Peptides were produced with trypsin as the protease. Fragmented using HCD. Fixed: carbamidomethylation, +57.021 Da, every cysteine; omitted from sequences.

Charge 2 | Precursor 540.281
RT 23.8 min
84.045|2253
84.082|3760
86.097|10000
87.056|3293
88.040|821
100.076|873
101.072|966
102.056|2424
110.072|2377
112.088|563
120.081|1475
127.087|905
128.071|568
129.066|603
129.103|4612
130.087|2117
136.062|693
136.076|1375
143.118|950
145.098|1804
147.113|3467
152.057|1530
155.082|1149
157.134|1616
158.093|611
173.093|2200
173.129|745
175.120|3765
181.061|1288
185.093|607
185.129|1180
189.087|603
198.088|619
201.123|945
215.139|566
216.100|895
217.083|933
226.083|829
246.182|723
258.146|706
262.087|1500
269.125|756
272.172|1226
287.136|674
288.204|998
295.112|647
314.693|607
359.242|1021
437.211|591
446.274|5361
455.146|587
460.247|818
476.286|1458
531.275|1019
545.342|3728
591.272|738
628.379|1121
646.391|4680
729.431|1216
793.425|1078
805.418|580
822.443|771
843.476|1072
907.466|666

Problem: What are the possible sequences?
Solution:
1. ATNM(+15.99)TVSAIR (very high, 99%)

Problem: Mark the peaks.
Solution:
* 86.097 = L/I immonium
* 87.056 = N immonium
* 112.088 = R-NH3 immonium
* 145.098 = a2
* 155.082 = b2-H2O
* 157.134 = int AI-CO
* 158.093 = y1-NH3
* 173.093 = b2
* 173.129 = int TV-CO
* 175.120 = y1
* 185.129 = int AI
* 198.088 = int TN-H2O
* 201.123 = int TV
* 216.100 = int TN
* 258.146 = int VSA
* 262.087 = int NM(+15.99)
* 269.125 = b3-H2O
* 287.136 = b3
* 288.204 = y2
* 314.693 = y6-H2O++
* 359.242 = y3
* 446.274 = y4
* 531.275 = precursor-H2O++
* 545.342 = y5
* 628.379 = y6-H2O
* 646.391 = y6
* 729.431 = y7-CH4SO
* 793.425 = y7
* 843.476 = y8-CH4SO
* 907.466 = y8

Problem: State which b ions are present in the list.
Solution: b2 and b3.

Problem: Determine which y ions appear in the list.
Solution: y1, y2, y3, y4, y5, y6, y7 and y8.

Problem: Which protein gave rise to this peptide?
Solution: Carnitine O-palmitoyltransferase 2, mitochondrial (CPT2, P23786), residues 152 to 161.

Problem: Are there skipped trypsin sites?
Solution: It has none.